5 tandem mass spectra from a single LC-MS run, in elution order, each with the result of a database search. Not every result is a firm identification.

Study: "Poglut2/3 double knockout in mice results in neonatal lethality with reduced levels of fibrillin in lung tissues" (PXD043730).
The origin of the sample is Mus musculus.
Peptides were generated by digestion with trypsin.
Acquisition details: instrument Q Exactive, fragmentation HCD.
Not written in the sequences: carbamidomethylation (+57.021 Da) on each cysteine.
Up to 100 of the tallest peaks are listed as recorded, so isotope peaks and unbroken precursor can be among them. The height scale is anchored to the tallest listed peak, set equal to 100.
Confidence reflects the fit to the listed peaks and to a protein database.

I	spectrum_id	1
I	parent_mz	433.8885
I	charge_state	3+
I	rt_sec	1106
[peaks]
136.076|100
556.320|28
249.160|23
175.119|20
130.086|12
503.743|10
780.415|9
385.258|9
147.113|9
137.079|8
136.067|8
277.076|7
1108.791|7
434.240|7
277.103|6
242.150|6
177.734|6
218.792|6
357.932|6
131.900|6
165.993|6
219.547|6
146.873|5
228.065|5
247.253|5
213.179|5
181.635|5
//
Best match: YLQDSHGNPLR
Conf.: medium, 75%
Assignments: immonium Y = 136.076; immonium Y iso1 = 137.079; y1 = 175.119; int. LQ = 242.150; a2 = 249.160; y3 = 385.258; y9-17^2 = 503.743; y5 = 556.320; y7 = 780.415

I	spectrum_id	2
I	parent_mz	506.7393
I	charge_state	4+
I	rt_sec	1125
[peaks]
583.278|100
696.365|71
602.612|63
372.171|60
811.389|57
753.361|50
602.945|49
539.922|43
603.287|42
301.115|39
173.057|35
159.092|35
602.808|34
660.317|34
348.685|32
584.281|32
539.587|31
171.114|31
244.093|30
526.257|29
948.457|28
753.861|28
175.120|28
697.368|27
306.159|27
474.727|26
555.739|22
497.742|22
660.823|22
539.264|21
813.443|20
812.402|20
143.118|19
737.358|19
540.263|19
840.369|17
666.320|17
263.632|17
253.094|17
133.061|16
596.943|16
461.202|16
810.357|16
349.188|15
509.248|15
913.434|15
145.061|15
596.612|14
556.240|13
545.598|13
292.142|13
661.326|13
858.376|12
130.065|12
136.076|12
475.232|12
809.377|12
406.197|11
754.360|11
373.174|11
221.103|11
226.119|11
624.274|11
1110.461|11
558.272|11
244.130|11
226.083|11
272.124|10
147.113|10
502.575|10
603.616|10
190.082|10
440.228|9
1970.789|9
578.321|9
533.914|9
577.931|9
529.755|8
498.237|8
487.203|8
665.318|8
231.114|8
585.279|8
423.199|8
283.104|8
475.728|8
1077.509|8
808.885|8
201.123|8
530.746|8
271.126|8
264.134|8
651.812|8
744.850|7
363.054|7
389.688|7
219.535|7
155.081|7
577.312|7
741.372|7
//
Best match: unknown

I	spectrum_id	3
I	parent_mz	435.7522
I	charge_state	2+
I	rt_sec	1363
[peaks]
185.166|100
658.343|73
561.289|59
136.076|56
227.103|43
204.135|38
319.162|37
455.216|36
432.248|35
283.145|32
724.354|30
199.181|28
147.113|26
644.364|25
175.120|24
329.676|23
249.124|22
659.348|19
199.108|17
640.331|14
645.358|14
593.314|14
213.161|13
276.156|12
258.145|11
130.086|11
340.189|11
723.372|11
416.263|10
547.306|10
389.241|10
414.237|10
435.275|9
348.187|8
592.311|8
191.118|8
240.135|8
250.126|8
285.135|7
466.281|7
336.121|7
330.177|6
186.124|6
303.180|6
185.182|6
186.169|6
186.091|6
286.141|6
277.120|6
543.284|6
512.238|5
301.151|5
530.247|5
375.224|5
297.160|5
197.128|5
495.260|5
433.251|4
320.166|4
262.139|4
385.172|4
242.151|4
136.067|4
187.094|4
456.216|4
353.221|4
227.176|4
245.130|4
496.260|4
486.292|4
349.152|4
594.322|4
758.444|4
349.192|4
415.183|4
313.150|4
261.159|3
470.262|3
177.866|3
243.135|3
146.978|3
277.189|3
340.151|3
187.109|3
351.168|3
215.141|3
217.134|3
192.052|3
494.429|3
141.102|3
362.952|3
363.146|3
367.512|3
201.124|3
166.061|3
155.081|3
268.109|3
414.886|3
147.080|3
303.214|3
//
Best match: VLPPSTEK
Conf.: low, 40%
Assignments: y1-17 = 130.086; y1 = 147.113; a2 = 185.166; b2 = 213.161; y2-18 = 258.145; y2 = 276.156; int. PST = 286.141; y6^2 = 329.676; y6^2 iso1 = 330.177; int. PSTE = 415.183; int. PPSTE = 512.238; y5-18 = 543.284; y5 = 561.289; y6-18 = 640.331; y6 = 658.343; y6 iso1 = 659.348

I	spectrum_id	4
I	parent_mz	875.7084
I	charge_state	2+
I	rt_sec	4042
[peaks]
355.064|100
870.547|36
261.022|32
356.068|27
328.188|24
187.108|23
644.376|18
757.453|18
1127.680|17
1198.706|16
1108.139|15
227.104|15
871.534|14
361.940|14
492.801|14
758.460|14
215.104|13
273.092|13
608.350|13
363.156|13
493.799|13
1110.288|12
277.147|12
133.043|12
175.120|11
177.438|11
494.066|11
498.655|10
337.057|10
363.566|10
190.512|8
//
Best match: not identified

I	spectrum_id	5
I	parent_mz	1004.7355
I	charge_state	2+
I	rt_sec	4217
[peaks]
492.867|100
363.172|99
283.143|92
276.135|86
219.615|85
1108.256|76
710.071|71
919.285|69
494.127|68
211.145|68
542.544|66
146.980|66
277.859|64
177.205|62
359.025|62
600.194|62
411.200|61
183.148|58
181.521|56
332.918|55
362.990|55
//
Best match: not identified